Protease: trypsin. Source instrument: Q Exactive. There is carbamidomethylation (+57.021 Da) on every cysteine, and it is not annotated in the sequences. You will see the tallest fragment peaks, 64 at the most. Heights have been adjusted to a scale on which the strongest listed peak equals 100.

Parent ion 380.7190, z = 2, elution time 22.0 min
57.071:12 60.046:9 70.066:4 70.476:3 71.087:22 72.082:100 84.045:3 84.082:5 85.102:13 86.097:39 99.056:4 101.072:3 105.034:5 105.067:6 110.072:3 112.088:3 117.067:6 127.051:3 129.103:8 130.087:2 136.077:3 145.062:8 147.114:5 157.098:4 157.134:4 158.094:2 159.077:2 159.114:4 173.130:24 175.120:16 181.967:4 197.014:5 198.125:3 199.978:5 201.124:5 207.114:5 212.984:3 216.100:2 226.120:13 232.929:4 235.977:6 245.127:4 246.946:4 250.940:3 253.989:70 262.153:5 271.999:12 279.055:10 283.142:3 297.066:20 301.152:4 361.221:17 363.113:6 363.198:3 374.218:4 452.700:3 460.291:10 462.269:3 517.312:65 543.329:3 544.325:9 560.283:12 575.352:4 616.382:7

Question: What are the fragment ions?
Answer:
72.082 immonium V
517.312 y5
361.221 y3
175.120 y1
226.120 b3-H2O
460.291 y4
60.046 immonium S
145.062 b2
616.382 y6
117.067 a2
262.153 y2
301.152 b4
245.127 y2-NH3
127.051 b2-H2O
112.088 immonium R-NH3
283.142 b4-H2O
158.094 y1-NH3

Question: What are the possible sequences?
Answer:
  GSVGVVSR (very strong, 99%)

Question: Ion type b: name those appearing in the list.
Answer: b2 and b4.

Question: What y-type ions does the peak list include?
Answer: y1, y2, y3, y4, y5 and y6.

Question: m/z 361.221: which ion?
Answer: m/z 361.221: y3, the last 3 residues (VSR), charge 1+.